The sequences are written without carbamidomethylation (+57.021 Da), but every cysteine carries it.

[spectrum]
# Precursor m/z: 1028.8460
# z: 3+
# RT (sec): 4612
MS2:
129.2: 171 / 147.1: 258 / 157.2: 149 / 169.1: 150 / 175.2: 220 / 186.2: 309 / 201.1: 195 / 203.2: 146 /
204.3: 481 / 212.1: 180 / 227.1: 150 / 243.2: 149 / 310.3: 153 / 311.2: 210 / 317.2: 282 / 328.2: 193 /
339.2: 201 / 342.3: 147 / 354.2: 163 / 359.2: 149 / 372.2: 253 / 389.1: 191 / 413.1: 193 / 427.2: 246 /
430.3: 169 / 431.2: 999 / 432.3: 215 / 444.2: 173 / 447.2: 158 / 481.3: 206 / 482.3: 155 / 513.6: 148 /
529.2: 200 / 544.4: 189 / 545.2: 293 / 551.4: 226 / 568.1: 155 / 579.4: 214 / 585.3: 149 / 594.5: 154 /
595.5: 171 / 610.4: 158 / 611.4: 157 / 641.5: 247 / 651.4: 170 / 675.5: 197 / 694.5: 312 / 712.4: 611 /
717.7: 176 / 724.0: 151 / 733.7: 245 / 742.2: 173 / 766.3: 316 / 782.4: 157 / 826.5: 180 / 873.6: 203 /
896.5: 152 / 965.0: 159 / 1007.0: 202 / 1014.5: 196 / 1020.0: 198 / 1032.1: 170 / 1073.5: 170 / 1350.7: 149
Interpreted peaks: y1 147.1 | y2 204.3 | y3 317.2 | y5 431.2 | y6 544.4 | y8 712.4 | y9 826.5 | y11 1073.5 | b12 1350.7 | b18++ 1007.0 | y2-H2O 186.2 | b4-H2O 427.2 | b5-NH3 529.2 | y8-H2O or y14-H2O++ 694.5 | y5 M+1 432.3
Peptide: MGQQTLLLTHNIDTLGQM[Oxidation]SCNPAIGGIGK, probability 0.85
Modifications: oxidation on M18 | Molecular formula: C129H218N38O43S3 | Intensity explained: 35% | Cleavages seen: 9 of 28 | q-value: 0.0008 | Stretches of unproven order: M1-I12, D13-M18, S19-C20, P22-A23

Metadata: Peptides were generated by digestion with trypsin. The experiment used Orbitrap Fusion Lumos as its mass spectrometer. Fragments were measured at unit resolution, so match them within 0.5 m/z.